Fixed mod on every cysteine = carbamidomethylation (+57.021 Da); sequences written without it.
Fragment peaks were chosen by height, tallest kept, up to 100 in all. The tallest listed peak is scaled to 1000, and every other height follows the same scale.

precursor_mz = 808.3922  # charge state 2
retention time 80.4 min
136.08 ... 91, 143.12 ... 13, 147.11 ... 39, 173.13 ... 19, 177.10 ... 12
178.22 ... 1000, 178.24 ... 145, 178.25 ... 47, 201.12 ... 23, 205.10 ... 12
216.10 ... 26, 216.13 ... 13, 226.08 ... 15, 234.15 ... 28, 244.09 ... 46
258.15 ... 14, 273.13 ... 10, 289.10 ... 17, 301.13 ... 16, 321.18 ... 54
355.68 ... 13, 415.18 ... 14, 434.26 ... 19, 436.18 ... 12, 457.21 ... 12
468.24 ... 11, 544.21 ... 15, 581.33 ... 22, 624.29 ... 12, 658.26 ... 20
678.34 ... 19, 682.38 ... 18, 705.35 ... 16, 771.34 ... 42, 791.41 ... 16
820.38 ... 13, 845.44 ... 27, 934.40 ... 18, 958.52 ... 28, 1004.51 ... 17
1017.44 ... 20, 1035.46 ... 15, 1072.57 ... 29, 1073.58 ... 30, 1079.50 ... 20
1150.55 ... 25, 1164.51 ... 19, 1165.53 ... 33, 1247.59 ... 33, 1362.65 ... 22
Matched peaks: {"136.08": "immonium Y", "321.18": "y3", "244.09": "b2", "771.34": "b6", "147.11": "y1", "1073.58": "y9 13C", "1072.57": "y9", "958.52": "y8", "234.15": "y2", "845.44": "y7", "216.10": "a2", "581.33": "y5", "1017.44": "b8-H2O", "658.26": "b5", "678.34": "y11-NH3++", "1164.51": "b9-H2O", "434.26": "y4", "934.40": "b7", "682.38": "y6", "1035.46": "b8", "544.21": "b4", "226.08": "b2-H2O", "216.13": "y2-H2O"}
Proposed peptide: NEYHNLYTFISSK (99%)
Modifications: none
Chemical formula: C74H106N18O23
Precursor mass error: +1.3 ppm
Share of listed intensity explained: 29%
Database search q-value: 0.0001
Residues the ladder does not order: N1-E2, Y3-H4

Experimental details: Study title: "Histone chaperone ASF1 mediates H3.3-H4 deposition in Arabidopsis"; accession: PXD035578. The specimen is from Arabidopsis thaliana. Protease for the digest: trypsin. Fragmentation mode: HCD.